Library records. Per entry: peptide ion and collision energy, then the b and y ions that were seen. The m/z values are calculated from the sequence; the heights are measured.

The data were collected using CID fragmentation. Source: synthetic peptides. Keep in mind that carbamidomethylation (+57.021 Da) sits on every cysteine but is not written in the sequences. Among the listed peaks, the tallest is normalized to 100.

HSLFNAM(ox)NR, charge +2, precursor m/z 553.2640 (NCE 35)
881.43 = 100.0 y7
968.46 = 67.0 y8
768.35 = 64.9 y6
225.10 = 54.2 b2
621.28 = 28.7 y5
485.25 = 17.0 b4
507.23 = 14.9 y4
817.37 = 14.9 b7
338.18 = 12.8 b3
436.20 = 6.4 y3
599.29 = 6.4 b5
670.33 = 4.3 b6
289.16 = 3.2 y2
175.12 = 2.1 y1
243.13 = 2.1 b4^2
931.41 = 2.1 b8
384.68 = 1.1 y6^2

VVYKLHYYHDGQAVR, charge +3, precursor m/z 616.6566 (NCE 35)
825.41 = 100.0 y13^2
679.83 = 32.0 y11^2
530.30 = 21.0 y5
645.33 = 21.0 y6
743.88 = 20.0 y12^2
554.76 = 19.0 y9^2
602.32 = 17.0 b9^2
391.70 = 12.0 y7^2
782.39 = 12.0 y7
659.83 = 11.0 b10^2
473.28 = 9.0 y4
603.39 = 8.0 b5
945.45 = 8.0 y8
740.45 = 7.0 b6
837.43 = 6.0 b14^2
874.95 = 6.0 y14^2
623.29 = 5.0 y10^2
903.51 = 5.0 b7
1066.57 = 5.0 b8
199.14 = 4.0 b2
787.89 = 4.0 b13^2
1108.52 = 4.0 y9
362.21 = 2.0 b3
490.30 = 2.0 b4
752.37 = 2.0 b12^2
452.26 = 1.0 b7^2
533.79 = 1.0 b8^2
688.34 = 1.0 b11^2
1245.58 = 1.0 y10

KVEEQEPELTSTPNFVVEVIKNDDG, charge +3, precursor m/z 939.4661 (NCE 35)
1135.08 = 100.0 b20^2
548.23 = 57.5 y5
865.42 = 55.3 b15^2
889.43 = 53.2 y8
914.95 = 53.2 b16^2
723.37 = 48.9 y13^2
867.93 = 48.9 y16^2
1037.52 = 48.9 y19^2
1078.54 = 42.6 b19^2
988.49 = 40.4 y9
1029.01 = 40.4 b18^2
964.49 = 38.3 b17^2
743.36 = 36.2 b6
661.32 = 34.0 y6
1199.13 = 34.0 b21^2
760.38 = 31.9 y7
773.89 = 31.9 y14^2
817.41 = 31.9 y15^2
1445.73 = 31.9 y13
1371.66 = 29.8 b12
924.47 = 27.7 y17^2
1313.67 = 27.7 b23^2
1087.56 = 23.4 y10
1183.58 = 23.4 b10
686.34 = 21.3 b12^2
1082.54 = 21.3 b9
840.41 = 19.2 b7
592.30 = 12.8 b10^2
969.45 = 12.8 b8
1230.59 = 12.8 y22^2
1256.15 = 12.8 b22^2
541.77 = 10.6 b9^2
614.31 = 10.6 b5
635.81 = 10.6 b11^2
734.86 = 10.6 b13^2
791.88 = 10.6 b14^2
1166.07 = 10.6 y21^2
1234.63 = 10.6 y11
1270.62 = 10.6 b11
420.14 = 8.5 y4
486.26 = 8.5 b4
617.82 = 8.5 y11^2
1102.04 = 8.5 y20^2
1344.65 = 8.5 y24^2
1371.18 = 8.5 b24^2
1546.77 = 8.5 y14
357.21 = 6.4 b3
494.75 = 6.4 y9^2
544.29 = 6.4 y10^2
1295.11 = 6.4 y23^2
1348.67 = 6.4 y12
445.22 = 4.3 y8^2
485.23 = 4.3 b8^2
306.09 = 2.1 y3
307.66 = 2.1 b5^2
372.18 = 2.1 b6^2

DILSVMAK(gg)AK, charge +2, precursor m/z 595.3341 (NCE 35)
662.37 = 100.0 y5
848.47 = 72.0 y7
481.28 = 65.0 y8^2
531.32 = 49.0 y4
761.43 = 42.0 y6
460.29 = 31.0 y3
961.55 = 26.0 y8
229.12 = 25.0 b2
537.82 = 20.0 y9^2
342.20 = 17.0 b3
429.23 = 14.0 b4
528.30 = 12.0 b5
659.34 = 10.0 b6
730.38 = 9.0 b7
972.52 = 9.0 b8
1043.56 = 9.0 b9
218.15 = 6.0 y2
381.22 = 3.0 y6^2
424.74 = 3.0 y7^2
486.76 = 1.0 b8^2

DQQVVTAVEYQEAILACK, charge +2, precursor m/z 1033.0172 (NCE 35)
1224.59 = 100.0 y10
1323.66 = 80.4 y11
1095.55 = 60.9 y9
841.44 = 58.7 b8
970.48 = 56.5 b9
1495.75 = 52.2 y13
491.26 = 47.8 y4
1574.77 = 43.5 b14
932.49 = 34.8 y8
1394.70 = 32.6 y12
675.39 = 28.3 y6
742.37 = 28.3 b7
804.43 = 28.3 y7
570.29 = 26.1 b5
378.18 = 23.9 y3
1594.81 = 23.9 y14
911.47 = 21.7 y16^2
471.22 = 19.6 b4
604.35 = 19.6 y5
1687.85 = 19.6 b15
1390.65 = 17.4 b12
1461.69 = 17.4 b13
372.15 = 15.2 b3
1261.61 = 15.2 b11
1758.89 = 15.2 b16
671.34 = 13.0 b6
307.14 = 10.9 y2
1133.55 = 10.9 b10
697.85 = 8.7 y12^2
797.91 = 8.7 y14^2
847.45 = 8.7 y15^2
612.80 = 6.5 y10^2
1693.88 = 6.5 y15
1918.92 = 4.3 b17

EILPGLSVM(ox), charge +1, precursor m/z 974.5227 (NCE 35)
619.31 = 100.0 y6
732.40 = 19.0 y7
809.48 = 11.0 b8
623.38 = 10.0 b6
710.41 = 5.0 b7
352.15 = 1.0 y3
510.29 = 1.0 b5

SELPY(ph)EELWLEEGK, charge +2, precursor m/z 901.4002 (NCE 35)
736.82 = 100.0 y11^2
793.36 = 22.0 y12^2
874.47 = 8.0 y7
1472.63 = 7.0 y11
761.38 = 5.0 y6
857.88 = 5.0 y13^2
575.30 = 4.0 y5
1227.50 = 4.0 b9
1340.58 = 3.0 b10
799.29 = 2.0 b6
1003.51 = 2.0 y8
1041.42 = 2.0 b8
1132.55 = 2.0 y9
330.17 = 1.0 b3
333.18 = 1.0 y3
427.22 = 1.0 b4
462.22 = 1.0 y4
502.26 = 1.0 y8^2
1469.62 = 1.0 b11
1598.67 = 1.0 b12

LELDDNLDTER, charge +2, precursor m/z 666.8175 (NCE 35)
1090.50 = 100.0 y9
545.75 = 71.0 y9^2
977.42 = 57.0 y8
520.24 = 50.0 y4
243.13 = 41.0 b2
862.39 = 34.0 y7
747.36 = 27.0 y6
633.32 = 25.0 y5
405.21 = 21.0 y3
610.28 = 17.0 y10^2
586.27 = 15.0 b5
489.21 = 14.0 y8^2
471.24 = 12.0 b4
356.22 = 10.0 b3
813.40 = 10.0 b7
928.43 = 10.0 b8
700.31 = 7.0 b6
304.16 = 6.0 y2
1158.52 = 3.0 b10
1219.54 = 3.0 y10
1029.47 = 2.0 b9
374.19 = 1.0 y6^2
431.70 = 1.0 y7^2

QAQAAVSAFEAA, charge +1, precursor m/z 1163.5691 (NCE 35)
1074.52 = 100.0 b11
1003.48 = 61.0 b10
874.44 = 29.0 b9
727.37 = 13.0 b8
569.30 = 11.0 b6
656.34 = 6.0 b7
470.24 = 3.0 b5
694.34 = 3.0 y7
765.38 = 2.0 y8
595.27 = 1.0 y6
836.41 = 1.0 y9

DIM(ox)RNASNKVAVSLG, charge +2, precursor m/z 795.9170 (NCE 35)
758.40 = 100.0 b14^2
717.33 = 80.0 b6
918.41 = 75.0 b8
658.34 = 65.0 b12^2
608.34 = 55.0 y12^2
1145.57 = 55.0 b10
738.40 = 50.0 y14^2
701.86 = 40.0 b13^2
787.47 = 40.0 y8
1046.50 = 35.0 b9
532.25 = 30.0 b4
573.29 = 30.0 b10^2
804.37 = 30.0 b7
673.42 = 25.0 y7
523.76 = 20.0 b9^2
646.30 = 20.0 b5
1216.61 = 20.0 b11
446.26 = 10.0 y5
545.33 = 10.0 y6
375.22 = 5.0 y4

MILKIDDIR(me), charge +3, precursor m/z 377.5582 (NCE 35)
443.77 = 100.0 y7^2
500.31 = 60.0 y8^2
245.13 = 12.0 b2
302.22 = 12.0 y2
387.23 = 3.0 y6^2
645.36 = 3.0 y5
415.23 = 2.0 b7^2
417.25 = 2.0 y3
357.71 = 1.0 b6^2
532.27 = 1.0 y4

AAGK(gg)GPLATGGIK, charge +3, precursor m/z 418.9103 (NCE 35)
556.82 = 100.0 y11^2
546.32 = 63.0 y6
407.25 = 40.0 y9^2
475.29 = 39.0 y5
355.20 = 36.0 b7^2
374.24 = 20.0 y4
390.72 = 20.0 b8^2
528.31 = 16.0 y10^2
592.34 = 16.0 y12^2
143.08 = 15.0 b2
378.73 = 13.0 y8^2
499.26 = 11.0 b5
298.66 = 10.0 b6^2
442.24 = 10.0 b4
659.41 = 10.0 y7
441.25 = 8.0 b9^2
273.67 = 7.0 y6^2
709.40 = 7.0 b7
238.15 = 6.0 y5^2
317.22 = 4.0 y3
554.81 = 4.0 b12^2
780.44 = 3.0 b8
813.48 = 3.0 y9
147.11 = 2.0 y1
200.10 = 2.0 b3
498.27 = 2.0 b11^2
596.32 = 2.0 b6
260.20 = 1.0 y2
330.21 = 1.0 y7^2
469.76 = 1.0 b10^2
756.46 = 1.0 y8